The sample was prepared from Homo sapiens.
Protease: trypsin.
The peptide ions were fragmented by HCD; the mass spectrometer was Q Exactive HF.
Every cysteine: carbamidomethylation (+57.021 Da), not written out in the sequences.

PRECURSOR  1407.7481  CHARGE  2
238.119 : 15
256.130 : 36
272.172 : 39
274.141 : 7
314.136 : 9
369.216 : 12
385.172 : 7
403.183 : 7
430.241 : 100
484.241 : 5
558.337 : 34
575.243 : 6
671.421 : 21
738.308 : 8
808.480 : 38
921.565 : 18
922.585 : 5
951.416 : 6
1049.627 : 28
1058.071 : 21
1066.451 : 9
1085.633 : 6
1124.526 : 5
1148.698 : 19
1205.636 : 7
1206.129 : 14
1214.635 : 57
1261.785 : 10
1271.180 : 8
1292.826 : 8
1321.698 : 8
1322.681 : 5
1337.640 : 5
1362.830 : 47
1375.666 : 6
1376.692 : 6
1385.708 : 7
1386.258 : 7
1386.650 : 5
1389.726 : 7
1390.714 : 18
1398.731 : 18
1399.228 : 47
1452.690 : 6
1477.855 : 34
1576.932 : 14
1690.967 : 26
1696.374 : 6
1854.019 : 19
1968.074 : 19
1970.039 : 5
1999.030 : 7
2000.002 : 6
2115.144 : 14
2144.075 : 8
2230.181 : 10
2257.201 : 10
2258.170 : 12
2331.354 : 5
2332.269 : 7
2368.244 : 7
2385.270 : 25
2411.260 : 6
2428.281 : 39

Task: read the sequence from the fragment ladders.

Given a precursor m/z of 1407.7481 and a charge of 2+, the neutral mass equals 2813.482 Da.

y ladder (C-terminus first), start = water + proton (19.018):
y? 430.241: +411.223 = a stretch that the mass alone does not identify
y? 558.337: +128.096 = K
y? 671.421: +113.084 = L/I
y? 808.480: +137.059 = H
y? 921.565: +113.085 = L/I
y? 1049.627: +128.062 = Q
y? 1148.698: +99.071 = V
y? 1261.785: +113.087 = L/I
y? 1362.830: +101.045 = T
y? 1477.855: +115.025 = D
y? 1576.932: +99.077 = V
y? 1690.967: +114.035 = N
y? 1854.019: +163.052 = Y
y? 1968.074: +114.055 = N
y? 2115.144: +147.070 = F
y? 2230.181: +115.037 = D
y? 2428.281: +198.100 = a gap that could be P + T
Interval from the last y ion to the full peptide (MH+): 386.21 = a stretch that the mass alone does not identify

The b ions, taken from the N-terminus, build up from a proton (1.007):
b? 274.141: +273.134 = a gap that could be C(+57.02) + L/I
b? 1124.526: +850.385 = a stretch that the mass alone does not identify
b? 1337.640: +213.114 = a gap that could be G + R, or N + V
b? 2144.075: +806.435 = a stretch that the mass alone does not identify
b? 2385.270: +241.195 = a gap that could be K + L/I
The last b ion falls 411.21 short of MH+ minus water, which corresponds to a stretch that the mass alone does not identify

From b 274.141, y 2428.281 and the neutral mass: 113.07 = L/I

So far the sequence reads <273.134>L<198.100>DFNYNVDTLVQLHLK<411.223>, with masses in place of the unread parts. L stands for leucine or isoleucine, which have the same mass.

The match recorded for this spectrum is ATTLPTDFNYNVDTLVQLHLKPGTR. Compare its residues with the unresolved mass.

273.134 = ATT (calculated 273.132)
198.100 = PT (calculated 198.100)
411.223 = PGTR (calculated 411.223)
The peptide's calculated mass is 2813.471 Da.

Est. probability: 99%
Assignments:
256.130 → b3-18
274.141 → b3
314.136 → internal PTD
369.216 → b4-18
430.241 → y4
558.337 → y5
671.421 → y6
738.308 → internal PTDFNY
808.480 → y7
921.565 → y8
1049.627 → y9
1058.071 → y18(2+)
1124.526 → b10
1148.698 → y10
1205.636 → y21-18(2+)
1206.129 → y21-17(2+)
1214.635 → y21(2+)
1261.785 → y11
1271.180 → y22(2+)
1321.698 → y23(2+)
1337.640 → b12
1362.830 → y12
1398.731 → prec-18(2+)
1399.228 → prec-17(2+)
1452.690 → b13
1477.855 → y13
1576.932 → y14
1690.967 → y15
1854.019 → y16
1968.074 → y17
2115.144 → y18
2144.075 → b19
2230.181 → y19
2368.244 → b21-17
2385.270 → b21
2411.260 → y21-17
2428.281 → y21